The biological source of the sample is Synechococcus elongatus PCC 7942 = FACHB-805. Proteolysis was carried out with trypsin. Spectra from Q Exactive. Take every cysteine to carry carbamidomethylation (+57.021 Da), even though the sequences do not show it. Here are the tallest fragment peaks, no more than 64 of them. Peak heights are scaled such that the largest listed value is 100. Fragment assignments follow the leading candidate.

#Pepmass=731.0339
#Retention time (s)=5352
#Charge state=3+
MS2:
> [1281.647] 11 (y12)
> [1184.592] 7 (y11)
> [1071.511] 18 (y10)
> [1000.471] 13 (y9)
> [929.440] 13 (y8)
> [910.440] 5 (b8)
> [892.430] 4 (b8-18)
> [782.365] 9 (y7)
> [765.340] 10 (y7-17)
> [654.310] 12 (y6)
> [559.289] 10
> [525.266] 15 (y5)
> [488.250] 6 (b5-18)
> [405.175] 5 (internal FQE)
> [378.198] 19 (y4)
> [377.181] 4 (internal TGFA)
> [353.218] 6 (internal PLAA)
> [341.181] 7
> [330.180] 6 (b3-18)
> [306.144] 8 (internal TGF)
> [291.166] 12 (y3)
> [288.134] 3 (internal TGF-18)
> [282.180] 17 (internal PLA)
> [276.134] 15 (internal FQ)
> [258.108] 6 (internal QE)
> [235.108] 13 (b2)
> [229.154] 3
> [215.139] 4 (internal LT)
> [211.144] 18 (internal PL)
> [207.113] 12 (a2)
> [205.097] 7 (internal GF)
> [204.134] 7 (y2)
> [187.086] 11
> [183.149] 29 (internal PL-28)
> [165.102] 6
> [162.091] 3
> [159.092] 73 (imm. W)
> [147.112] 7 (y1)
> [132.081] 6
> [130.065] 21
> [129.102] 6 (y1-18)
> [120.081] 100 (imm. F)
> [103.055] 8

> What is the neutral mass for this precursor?
Result 2190.080 Da; calc: (m/z − 1.00728) × 3.

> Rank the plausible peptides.
#1 FSLTGFAWPLAAFQEFSSGK (near certain)